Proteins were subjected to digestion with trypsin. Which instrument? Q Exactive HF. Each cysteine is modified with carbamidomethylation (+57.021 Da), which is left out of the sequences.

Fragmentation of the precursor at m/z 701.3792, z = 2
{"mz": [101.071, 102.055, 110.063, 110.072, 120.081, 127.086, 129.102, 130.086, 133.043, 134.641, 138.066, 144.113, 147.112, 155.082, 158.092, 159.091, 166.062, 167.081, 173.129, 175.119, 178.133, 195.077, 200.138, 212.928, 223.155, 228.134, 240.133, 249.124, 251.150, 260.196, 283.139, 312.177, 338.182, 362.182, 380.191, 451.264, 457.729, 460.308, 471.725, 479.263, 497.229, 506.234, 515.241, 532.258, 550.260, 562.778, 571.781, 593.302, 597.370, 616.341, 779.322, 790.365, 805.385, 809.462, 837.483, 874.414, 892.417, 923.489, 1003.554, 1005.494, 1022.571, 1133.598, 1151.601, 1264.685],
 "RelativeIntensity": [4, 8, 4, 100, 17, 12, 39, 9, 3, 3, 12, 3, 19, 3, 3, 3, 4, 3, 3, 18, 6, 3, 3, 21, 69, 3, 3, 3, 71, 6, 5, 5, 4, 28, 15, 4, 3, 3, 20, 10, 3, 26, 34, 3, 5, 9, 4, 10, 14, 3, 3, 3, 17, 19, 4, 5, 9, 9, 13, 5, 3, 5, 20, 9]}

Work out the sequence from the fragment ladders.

At charge 2+, a precursor m/z of 701.3792 gives a neutral mass of 1400.744 Da.

y series, reading in from the C-terminus, initial value water plus a proton (19.018):
y1 147.112: +128.094 = K
y2 260.196: +113.084 = L/I
y4 460.308: +200.112 = a gap (could be L/I + S, or T + V, in either order)
y5 597.370: +137.062 = H
y ion 923.489: +326.119 = a gap consistent with Y + Y
y ion 1022.571: +99.082 = V
y ion 1151.601: +129.030 = E
y ion 1264.685: +113.084 = L/I
Whole peptide (MH+) minus the last y ion: 137.07 = H

Beginning at a proton (1.007), read the b ions from the N-terminus:
b2 251.150: +250.143 = a gap (could be H + L/I, in either order)
b3 380.191: +129.041 = E
b4 479.263: +99.072 = V
b5 593.302: +114.039 = N
b7 805.385: +212.083 = a gap (could be D + P, in either order)

These steps get as far as HLEVN{212.083}H{200.112}LK, leaving the gaps open. Each L may be isoleucine.

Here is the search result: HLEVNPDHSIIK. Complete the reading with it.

212.083 = PD (calculated 212.080)
200.112 = SI (calculated 200.116)
Total: 1400.741 Da calculated, 1400.744 Da from the precursor.

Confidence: 0.99
Assignments: 147.112 y1, 260.196 y2, 460.308 y4, 597.370 y5, 923.489 y8, 1022.571 y9, 1151.601 y10, 1264.685 y11, 251.150 b2, 380.191 b3, 479.263 b4, 593.302 b5, 805.385 b7, 471.725 b8++, 515.241 b9++, 571.781 b10++, 129.102 y1-H2O, 130.086 y1-NH3, 1133.598 y10-H2O, 362.182 b3-H2O, 506.234 b9-H2O++, 562.778 b10-H2O++, 223.155 a2, 451.264 a4, 338.182 internal HSI, 550.260 internal PDHSI, 102.055 immonium E, 110.072 immonium H